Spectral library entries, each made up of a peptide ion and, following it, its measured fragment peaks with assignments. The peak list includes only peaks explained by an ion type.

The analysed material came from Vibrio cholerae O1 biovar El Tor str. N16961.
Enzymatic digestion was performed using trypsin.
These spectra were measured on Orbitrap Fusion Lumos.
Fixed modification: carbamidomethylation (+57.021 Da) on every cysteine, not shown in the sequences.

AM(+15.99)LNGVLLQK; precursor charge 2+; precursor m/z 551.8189
101.072	79	Imm-Q
129.102	359	y1-H2O
130.087	227	y1-NH3
147.113	396	y1
155.082	129	b2-CH4SO
219.080	647	b2
242.151	133	int. LQ
257.161	118	y2-H2O
258.144	174	y2-NH3
275.172	240	y2
332.164	92	b3
384.226	112	int. LNGV
388.257	260	y3
501.341	319	y4
519.818	274	parent-CH4SO++
657.430	298	y6
754.449	93	y7-NH3
771.474	579	y7
867.531	123	y8-NH3
884.558	999	y8
Posterior probability: 99%

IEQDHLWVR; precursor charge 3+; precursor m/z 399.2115
102.055	112	Imm-E
110.072	288	Imm-H
175.119	522	y1
215.139	323	a2
225.099	85	int. DH-CO
253.093	104	int. DH
274.188	293	y2
355.709	328	y5++
413.222	134	y6++
460.268	999	y3
468.247	246	y7-H2O++
468.741	406	y7-NH3++
532.768	648	y8-H2O++
541.773	187	y8++
573.352	776	y4
605.268	122	b5-H2O
710.410	450	y5
825.437	396	y6
Posterior probability: 99%

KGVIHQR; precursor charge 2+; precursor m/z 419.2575
169.097	144	b2-NH3
175.119	991	y1
303.176	182	y2
410.743	328	parent-NH3++
440.235	377	y3
553.321	452	y4
652.390	235	y5
709.410	999	y6
Posterior probability: 99%

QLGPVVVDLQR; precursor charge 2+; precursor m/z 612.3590
101.071	88	a1
155.082	96	int. GP
169.134	151	int. PV-CO
175.119	183	y1
197.129	258	int. PV
214.155	369	a2
224.140	159	b2-H2O
225.122	118	b2-NH3
242.150	156	b2
254.149	102	int. GPV
416.262	238	y3
478.265	121	b5-NH3
531.288	211	y4
603.356	450	parent-H2O++
630.357	528	y5
729.427	594	y6
828.498	142	y7
907.535	68	y8-H2O
925.548	383	y8
982.570	999	y9
Posterior probability: 99%

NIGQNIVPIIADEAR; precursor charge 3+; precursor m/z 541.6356
175.119	276	y1
200.140	214	a2
228.135	129	b2
442.747	122	y8++
527.257	173	b5
561.264	232	y5
640.343	178	b6
674.348	343	y6
884.484	999	y8
Posterior probability: 99%

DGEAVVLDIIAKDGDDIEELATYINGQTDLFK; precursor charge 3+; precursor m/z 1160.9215
120.081	265	Imm-F
129.103	307	y1-H2O
136.076	504	Imm-Y
147.112	273	y1
200.139	186	int. AK
258.109	208	int. GEA
294.182	243	y2
302.098	429	b3
355.125	190	b4-H2O
357.176	242	int. GEAV
373.135	999	b4
407.265	232	y3
444.209	236	a5
454.195	183	b5-H2O
472.205	959	b5
522.293	196	y4
571.271	509	b6
623.339	300	y5
684.354	194	b7
751.394	215	y6
799.385	425	b8
808.420	616	y7
912.475	376	b9
922.469	683	y8
1035.543	529	y9
1036.537	599	y9 isotope
1198.615	378	y10
1299.655	625	y11
1370.693	268	y12
1371.701	356	y12 isotope
Posterior probability: 90%